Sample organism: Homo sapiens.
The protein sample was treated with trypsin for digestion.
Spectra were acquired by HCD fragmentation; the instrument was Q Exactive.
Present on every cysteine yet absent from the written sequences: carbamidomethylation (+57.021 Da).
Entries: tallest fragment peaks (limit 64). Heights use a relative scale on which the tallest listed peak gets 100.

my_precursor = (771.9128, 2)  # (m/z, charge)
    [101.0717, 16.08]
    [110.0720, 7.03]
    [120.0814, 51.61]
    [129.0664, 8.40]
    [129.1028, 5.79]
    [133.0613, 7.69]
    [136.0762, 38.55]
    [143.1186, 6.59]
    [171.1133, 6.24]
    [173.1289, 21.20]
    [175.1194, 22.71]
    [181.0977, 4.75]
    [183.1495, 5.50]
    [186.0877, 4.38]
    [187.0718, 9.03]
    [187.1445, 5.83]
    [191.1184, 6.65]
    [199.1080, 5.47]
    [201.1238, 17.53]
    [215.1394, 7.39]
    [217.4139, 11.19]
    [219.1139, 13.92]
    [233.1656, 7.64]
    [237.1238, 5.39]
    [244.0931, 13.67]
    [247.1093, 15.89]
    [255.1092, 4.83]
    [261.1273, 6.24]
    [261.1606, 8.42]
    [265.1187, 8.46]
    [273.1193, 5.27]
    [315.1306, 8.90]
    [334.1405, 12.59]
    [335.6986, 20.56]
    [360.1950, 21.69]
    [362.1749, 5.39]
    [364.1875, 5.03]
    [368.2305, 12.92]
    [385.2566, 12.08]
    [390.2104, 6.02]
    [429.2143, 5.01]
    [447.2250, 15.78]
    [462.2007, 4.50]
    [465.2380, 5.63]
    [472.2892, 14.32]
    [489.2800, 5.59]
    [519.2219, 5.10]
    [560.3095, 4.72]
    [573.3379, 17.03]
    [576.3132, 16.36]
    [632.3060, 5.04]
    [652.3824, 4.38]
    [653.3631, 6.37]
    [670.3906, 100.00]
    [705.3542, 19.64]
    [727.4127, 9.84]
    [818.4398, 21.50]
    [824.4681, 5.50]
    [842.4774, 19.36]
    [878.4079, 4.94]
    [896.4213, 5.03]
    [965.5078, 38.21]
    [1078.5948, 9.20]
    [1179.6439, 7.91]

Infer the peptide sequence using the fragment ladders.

The 2+ precursor ion, m/z 771.9128, has neutral mass 1541.811 Da.

y ions in order from the C-terminus, measured from water plus a proton (19.018):
y1 175.1194: +156.1016 = R
y3 390.2104: +215.0910 = maybe N + T, or Q + S; order not shown
y4 489.2800: +99.0696 = V
y5 576.3132: +87.0332 = S
y6 705.3542: +129.0410 = E
y7 818.4398: +113.0856 = L/I
y8 965.5078: +147.0680 = F
y9 1078.5948: +113.0870 = L/I
y10 1179.6439: +101.0491 = T
Subtract the last y ion from the whole peptide (MH+): 363.17 = a stretch of undetermined residues

b ladder from the N-terminus, baseline proton = 1.007:
b2 201.1238: +200.1165 = maybe L/I + S, or T + V; order not shown
b3 364.1875: +163.0637 = Y
b4 465.2380: +101.0505 = T

Partial sequence: (200.1165 Da)YTLFLESV(215.0910 Da)R. Read L as L or I.

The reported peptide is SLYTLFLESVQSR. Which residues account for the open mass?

200.1165 = SL (calculated 200.116)
215.0910 = QS (calculated 215.091)
Calculated mass 1541.809 Da; observed 1541.811 Da.

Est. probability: 0.99
Identified fragments:
101.0717 imm. Q
120.0814 imm. F
136.0762 imm. Y
173.1289 a2
175.1194 y1
201.1238 b2
364.1875 b3
390.2104 y3
447.2250 b4-H2O
465.2380 b4
489.2800 y4
560.3095 b5-H2O
576.3132 y5
705.3542 y6
818.4398 y7
965.5078 y8
1078.5948 y9
1179.6439 y10
Probably co-isolated: GAGSYTIM[+15.9949]VLFADQATPTSPIR [z=3] - b2 129.0664, b3 186.0877, b4 273.1193, y3 385.2566, y4 472.2892, y5 573.3379, y6 670.3906, y8 842.4774, b9 896.4213